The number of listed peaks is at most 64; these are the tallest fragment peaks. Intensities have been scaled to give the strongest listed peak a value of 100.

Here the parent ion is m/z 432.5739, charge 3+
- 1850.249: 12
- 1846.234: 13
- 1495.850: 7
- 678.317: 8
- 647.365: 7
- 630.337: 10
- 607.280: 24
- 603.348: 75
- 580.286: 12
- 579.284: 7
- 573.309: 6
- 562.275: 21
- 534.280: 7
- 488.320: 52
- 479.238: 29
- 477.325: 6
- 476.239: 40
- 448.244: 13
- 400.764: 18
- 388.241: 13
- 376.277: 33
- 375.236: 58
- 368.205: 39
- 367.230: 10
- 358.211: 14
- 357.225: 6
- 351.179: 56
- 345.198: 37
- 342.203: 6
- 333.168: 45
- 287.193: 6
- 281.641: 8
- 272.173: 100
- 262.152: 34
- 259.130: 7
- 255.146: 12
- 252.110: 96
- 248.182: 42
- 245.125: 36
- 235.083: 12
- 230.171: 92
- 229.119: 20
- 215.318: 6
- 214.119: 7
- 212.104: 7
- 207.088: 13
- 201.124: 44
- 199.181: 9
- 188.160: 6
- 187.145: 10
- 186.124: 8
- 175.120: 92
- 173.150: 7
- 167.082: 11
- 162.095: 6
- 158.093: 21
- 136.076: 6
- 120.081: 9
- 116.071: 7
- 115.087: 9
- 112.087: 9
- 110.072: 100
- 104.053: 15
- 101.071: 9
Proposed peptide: HNVQTLDIISR (confidence 0.99)
PTMs: none; Formula: C55H94N18O18; Mass error: +0.4 ppm; Matched intensity: 56%; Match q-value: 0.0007
Annotated peaks:
101.07  imm. Q
110.07  imm. H
112.09  imm. R-NH3
158.09  y(1)-NH3
175.12  y(1)
186.12  int NV-CO
201.12  int IS
214.12  int NV
229.12  int LD
235.08  b(2)-NH3
245.13  y(2)-NH3
252.11  b(2)
262.15  y(2)
281.64  b(5)-H2O^2
333.17  b(3)-H2O
342.20  int LDI
351.18  b(3)
357.23  y(3)-H2O
358.21  y(3)-NH3
375.24  y(3)
479.24  b(4)
488.32  y(4)
562.28  b(5)-H2O
580.29  b(5)
603.35  y(5)

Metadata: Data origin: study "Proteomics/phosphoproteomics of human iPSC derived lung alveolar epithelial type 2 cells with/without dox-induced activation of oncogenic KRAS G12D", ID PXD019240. The material is from Homo sapiens. Conditions of this sample: strain: iPSC line with NKX2-1 GFP and SFTPC tdTomato reporters; material: iPSC-derived alveolar epithelial type 2 cells; genotype: doxycycline-inducible KRAS G12D in AAVS1; extract: whole proteome; tmt mix: doxycycline vs vehicle. Digestion was done with trypsin. Mass spectrometer used: Q Exactive HF-X. The software merged each recognised isotope cluster into one peak at charge 1.